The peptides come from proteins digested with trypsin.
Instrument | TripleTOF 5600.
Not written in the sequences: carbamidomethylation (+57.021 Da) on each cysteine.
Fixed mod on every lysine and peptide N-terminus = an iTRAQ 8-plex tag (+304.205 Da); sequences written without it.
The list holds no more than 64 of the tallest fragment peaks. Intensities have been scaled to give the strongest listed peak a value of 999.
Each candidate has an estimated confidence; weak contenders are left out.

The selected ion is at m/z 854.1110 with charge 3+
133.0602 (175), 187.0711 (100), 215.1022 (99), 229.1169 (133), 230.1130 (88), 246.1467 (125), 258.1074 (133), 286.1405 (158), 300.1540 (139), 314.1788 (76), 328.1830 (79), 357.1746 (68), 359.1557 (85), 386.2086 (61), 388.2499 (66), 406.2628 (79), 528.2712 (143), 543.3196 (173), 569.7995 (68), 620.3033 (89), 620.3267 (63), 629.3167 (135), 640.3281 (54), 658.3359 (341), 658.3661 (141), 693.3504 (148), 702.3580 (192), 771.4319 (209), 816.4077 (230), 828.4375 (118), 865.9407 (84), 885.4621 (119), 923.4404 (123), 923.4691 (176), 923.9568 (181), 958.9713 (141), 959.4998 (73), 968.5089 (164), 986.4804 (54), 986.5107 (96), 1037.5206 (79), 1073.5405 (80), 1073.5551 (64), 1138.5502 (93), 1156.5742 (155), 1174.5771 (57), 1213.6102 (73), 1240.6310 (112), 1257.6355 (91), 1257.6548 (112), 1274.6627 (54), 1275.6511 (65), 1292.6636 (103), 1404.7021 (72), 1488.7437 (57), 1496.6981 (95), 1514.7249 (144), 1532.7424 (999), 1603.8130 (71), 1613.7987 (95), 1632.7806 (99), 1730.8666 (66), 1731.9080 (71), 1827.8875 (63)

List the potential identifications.
* THDLGGTSTTQEVVDAVLDALN	99%

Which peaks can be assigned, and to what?
133.06	y1
246.15	y2
406.26	b1
543.32	b2
658.34	b3
771.43	b4
828.44	b5
885.46	b6
986.51	b7
1073.56	b8
1174.58	b9
1275.65	b10
702.36	b11++
1532.74	b12
816.41	b13++
1730.87	b14
865.94	b14++
923.47	b15++
958.97	b16++
229.12	y2-NH3
300.15	y3-NH3
528.27	y5-NH3
640.33	b3-H2O
968.51	b7-H2O
1156.57	b9-H2O
1257.64	b10-H2O
629.32	b10-H2O++
693.35	b11-H2O++
1514.72	b12-H2O
1613.80	b13-H2O
1827.89	b15-H2O
187.07	DA internal
215.10	VD internal
230.11	TQ internal
258.11	QE internal
286.14	DLG internal
328.18	EVV internal
357.17	QEV internal
359.16	TQE internal

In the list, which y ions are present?
y1 and y2.

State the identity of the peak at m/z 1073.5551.
m/z 1073.5551 = b8; the first 8 residues (THDLGGTS), charge 1+.